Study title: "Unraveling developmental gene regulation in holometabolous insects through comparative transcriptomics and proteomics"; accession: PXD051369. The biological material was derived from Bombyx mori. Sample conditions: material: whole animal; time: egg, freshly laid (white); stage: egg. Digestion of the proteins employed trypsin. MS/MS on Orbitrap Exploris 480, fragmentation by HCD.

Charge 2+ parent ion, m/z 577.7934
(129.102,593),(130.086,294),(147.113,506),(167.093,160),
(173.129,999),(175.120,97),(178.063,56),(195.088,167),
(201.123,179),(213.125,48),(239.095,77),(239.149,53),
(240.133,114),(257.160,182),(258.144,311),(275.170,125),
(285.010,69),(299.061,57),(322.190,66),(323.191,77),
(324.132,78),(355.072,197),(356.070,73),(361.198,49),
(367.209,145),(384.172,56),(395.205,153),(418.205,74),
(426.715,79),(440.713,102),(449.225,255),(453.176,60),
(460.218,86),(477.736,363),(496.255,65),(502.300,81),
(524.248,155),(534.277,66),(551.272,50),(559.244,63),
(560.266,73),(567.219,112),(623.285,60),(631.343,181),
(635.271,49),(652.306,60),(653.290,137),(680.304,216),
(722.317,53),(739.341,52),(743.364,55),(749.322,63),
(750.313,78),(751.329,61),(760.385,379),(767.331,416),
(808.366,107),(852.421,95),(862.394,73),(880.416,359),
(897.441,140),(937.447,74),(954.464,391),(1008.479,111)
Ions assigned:
147.11 y1
275.17 y2
502.30 y4
631.34 y5
760.39 y6
897.44 y7
449.23 y7^2
954.46 y8
477.74 y8^2
534.28 y9^2
201.12 b2
258.14 b3
395.21 b4
524.25 b5
653.29 b6
767.33 b7
384.17 b7^2
880.42 b8
440.71 b8^2
1008.48 b9
129.10 y1-H2O
130.09 y1-NH3
257.16 y2-H2O
743.36 y6-NH3
937.45 y8-NH3
240.13 b3-H2O
635.27 b6-H2O
749.32 b7-H2O
750.31 b7-NH3
173.13 a2
367.21 a4
496.26 a5
739.34 a7
852.42 a8
167.09 internal GH-CO
195.09 internal GH
324.13 internal GHE
453.18 internal GHEE
First choice: SLGHEENLQK
Est. probability: 0.99
Modifications: none
Theoretical neutral mass: 1153.5728 Da
Precursor mass error: -0.4 ppm
Explained intensity: 79%
Bonds covered: 9 of 9
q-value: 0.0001
Taxon: Bombyx mori